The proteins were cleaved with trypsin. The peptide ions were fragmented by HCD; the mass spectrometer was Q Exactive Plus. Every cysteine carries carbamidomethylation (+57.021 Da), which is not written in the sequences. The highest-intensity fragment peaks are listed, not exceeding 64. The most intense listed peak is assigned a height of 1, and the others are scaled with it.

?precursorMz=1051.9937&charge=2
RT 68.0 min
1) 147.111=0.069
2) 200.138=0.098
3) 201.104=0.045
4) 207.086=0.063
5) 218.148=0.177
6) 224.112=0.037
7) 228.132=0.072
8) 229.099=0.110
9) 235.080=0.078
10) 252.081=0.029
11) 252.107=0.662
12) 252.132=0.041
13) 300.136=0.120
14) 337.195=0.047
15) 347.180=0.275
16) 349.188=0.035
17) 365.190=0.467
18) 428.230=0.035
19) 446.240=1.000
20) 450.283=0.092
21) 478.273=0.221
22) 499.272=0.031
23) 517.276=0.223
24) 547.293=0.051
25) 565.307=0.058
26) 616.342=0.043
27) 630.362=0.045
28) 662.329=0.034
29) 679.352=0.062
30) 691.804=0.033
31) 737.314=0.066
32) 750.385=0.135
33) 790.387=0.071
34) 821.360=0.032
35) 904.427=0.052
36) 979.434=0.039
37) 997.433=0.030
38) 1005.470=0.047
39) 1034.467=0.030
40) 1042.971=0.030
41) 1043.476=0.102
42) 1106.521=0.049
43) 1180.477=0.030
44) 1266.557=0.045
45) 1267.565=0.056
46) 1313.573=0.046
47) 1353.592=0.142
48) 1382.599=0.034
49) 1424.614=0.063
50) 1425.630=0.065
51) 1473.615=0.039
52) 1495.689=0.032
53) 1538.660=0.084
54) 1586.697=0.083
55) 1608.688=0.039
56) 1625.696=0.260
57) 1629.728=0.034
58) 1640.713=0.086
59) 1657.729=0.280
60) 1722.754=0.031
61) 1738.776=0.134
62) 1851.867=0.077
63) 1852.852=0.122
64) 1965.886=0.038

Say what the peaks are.
147.111 y1 +K; 218.148 y2 +A; 349.188 y3 +M; 446.240 y4 +P; 517.276 y5 +A; 630.362 y6 +L; 790.387 y7 +C; 904.427 y8 +N; 1005.470 y9 +T; 1106.521 y10 +T; 1266.557 y11 +C; 1353.592 y12 +S; 1424.614 y13 +A; 1538.660 y14 +N; 1625.696 y15 +S; 1738.776 y16 +I; 1851.867 y17 +I; 1965.886 y18 +N; 252.107 b2 +HN; 365.190 b3 +I; 478.273 b4 +I; 565.307 b5 +S; 679.352 b6 +N; 750.385 b7 +A; 997.433 b9 +SC; 1313.573 b12 +TTN; 1473.615 b13 +C; 737.314 b13^2; 1586.697 b14 +L; 1657.729 b15 +A; 200.138 y2-H2O; 428.230 y4-H2O; 1608.688 y15-NH3; 235.080 b2-NH3; 347.180 b3-H2O; 547.293 b5-H2O; 662.329 b6-NH3; 979.434 b9-H2O; 1640.713 b15-NH3; 224.112 a2; 337.195 a3; 1629.728 a15; 1042.971 precursor-H2O^2; 1043.476 precursor-NH3^2; 201.104 internal PM-CO; 228.132 internal NI; 229.099 internal PM; 300.136 internal APM; 1267.565 y11+i; 1425.630 y13+i

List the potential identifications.
1) HNIISNASCTTNCLAPMAK (99%)

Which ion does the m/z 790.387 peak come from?
At m/z 790.387: y7, corresponding to the last 7 residues (CLAPMAK), charge 1+.

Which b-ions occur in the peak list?
b2, b3, b4, b5, b6, b7, b9, b12, b13, b14 and b15.

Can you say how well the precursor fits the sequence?
That is an error of +1.0 ppm, since the calculated m/z is 1051.9926.